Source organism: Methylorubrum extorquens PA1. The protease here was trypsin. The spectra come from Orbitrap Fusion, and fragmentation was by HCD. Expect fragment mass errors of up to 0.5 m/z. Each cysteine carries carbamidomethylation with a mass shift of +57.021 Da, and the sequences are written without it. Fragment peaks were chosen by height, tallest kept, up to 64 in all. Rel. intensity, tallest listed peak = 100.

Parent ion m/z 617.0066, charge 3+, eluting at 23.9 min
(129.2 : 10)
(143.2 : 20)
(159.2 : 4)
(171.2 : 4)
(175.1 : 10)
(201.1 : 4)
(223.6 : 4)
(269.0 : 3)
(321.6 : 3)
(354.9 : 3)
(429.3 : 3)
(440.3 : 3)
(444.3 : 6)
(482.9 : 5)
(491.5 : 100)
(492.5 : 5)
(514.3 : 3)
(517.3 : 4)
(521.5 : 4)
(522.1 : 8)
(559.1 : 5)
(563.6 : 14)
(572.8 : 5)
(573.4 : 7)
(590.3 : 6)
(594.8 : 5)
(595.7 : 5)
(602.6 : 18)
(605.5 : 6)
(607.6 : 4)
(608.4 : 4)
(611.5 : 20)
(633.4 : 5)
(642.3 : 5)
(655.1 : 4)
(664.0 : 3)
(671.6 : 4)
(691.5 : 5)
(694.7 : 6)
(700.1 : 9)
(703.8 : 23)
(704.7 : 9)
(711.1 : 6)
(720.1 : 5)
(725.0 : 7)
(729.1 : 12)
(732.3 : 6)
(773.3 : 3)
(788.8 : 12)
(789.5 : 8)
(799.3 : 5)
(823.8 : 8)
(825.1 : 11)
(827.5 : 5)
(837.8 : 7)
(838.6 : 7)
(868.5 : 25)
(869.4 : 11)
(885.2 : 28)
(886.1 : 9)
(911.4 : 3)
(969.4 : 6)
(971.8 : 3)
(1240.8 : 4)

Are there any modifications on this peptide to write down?
No modification to report.

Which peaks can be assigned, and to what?
159.2,b2
175.1,y1
444.3,b4
491.5,y9^2
642.3,b6
655.1,y12^2
671.6,y6
703.8,y13^2
788.8,b15^2
827.5,y7
868.5,b8
869.4,b8 isotope

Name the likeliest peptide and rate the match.
SAERPTPEPGRGQVLVR (prob. 99%)

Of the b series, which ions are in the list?
b2, b4, b6, b8 and b15.

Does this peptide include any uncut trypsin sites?
1, after R11.

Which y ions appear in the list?
y1, y6, y7, y9, y12 and y13.